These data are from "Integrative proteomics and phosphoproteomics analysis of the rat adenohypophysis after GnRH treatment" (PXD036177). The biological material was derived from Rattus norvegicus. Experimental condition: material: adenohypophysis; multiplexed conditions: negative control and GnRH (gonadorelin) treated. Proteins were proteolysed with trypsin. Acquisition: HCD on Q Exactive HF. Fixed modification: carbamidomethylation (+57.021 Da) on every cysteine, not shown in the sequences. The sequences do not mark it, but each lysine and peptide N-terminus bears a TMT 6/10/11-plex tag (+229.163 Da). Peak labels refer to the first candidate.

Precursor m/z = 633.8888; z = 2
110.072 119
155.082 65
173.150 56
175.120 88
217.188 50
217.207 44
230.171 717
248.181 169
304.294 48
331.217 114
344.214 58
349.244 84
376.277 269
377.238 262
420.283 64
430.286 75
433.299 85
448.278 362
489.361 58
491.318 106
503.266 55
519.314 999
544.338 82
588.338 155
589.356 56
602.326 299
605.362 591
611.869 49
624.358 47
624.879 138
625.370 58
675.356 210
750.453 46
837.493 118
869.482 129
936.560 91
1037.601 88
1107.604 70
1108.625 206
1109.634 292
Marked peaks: y1 +K = 376.28 | y2 +L = 489.36 | y5 +SSS = 750.45 | y6 +S = 837.49 | y7 +V = 936.56 | b1 +T = 331.22 | b2 +V = 430.29 | prec-H2O 2+ = 624.88 | prec-NH3 2+ = 625.37 | cleaved tag = 230.17
Best hit: TVSSSSLK
How sure: 90%
Lower-ranked matches: n/a
Calculated mass: 1265.7597 Da
Error: +2.7 ppm
Matched intensity: 25%
Order not shown by the fragments: none